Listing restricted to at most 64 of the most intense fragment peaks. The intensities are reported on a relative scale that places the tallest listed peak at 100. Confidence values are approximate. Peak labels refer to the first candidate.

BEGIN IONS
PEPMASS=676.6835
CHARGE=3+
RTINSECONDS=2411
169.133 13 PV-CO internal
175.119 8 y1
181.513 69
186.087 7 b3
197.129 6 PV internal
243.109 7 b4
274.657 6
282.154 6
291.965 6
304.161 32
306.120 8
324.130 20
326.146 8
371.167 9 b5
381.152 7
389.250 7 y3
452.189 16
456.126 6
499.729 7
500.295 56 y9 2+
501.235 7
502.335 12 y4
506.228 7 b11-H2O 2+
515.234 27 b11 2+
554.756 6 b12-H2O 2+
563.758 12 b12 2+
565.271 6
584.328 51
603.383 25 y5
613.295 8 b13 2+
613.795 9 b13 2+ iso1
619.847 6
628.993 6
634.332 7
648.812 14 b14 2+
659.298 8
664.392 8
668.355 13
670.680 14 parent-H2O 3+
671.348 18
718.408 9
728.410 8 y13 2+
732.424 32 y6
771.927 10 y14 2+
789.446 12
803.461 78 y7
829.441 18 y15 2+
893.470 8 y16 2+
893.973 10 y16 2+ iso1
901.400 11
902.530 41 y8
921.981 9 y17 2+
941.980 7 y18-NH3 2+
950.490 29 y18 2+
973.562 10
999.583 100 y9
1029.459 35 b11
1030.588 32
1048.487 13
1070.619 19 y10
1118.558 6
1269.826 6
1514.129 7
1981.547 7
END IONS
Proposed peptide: GAGGQDSEQKAPVAETLTLR - 99%
PTMs: none | Formula: C84H142N26O32 | Backbone bonds with an ion: 15 of 19 | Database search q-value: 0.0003 | Protein match: Flagellar-associated protein (CHLRE_02g095110v5, A8JEJ6) | Position in protein: 12-31 | Organism: Chlamydomonas reinhardtii | Order not shown by the fragments: G1-A2, E8-K10, T18-L19

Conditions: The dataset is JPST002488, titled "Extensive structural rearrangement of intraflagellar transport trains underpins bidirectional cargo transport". The origin of the sample is Chlamydomonas reinhardtii. Proteins were digested with trypsin. Acquisition instrument: Orbitrap Eclipse.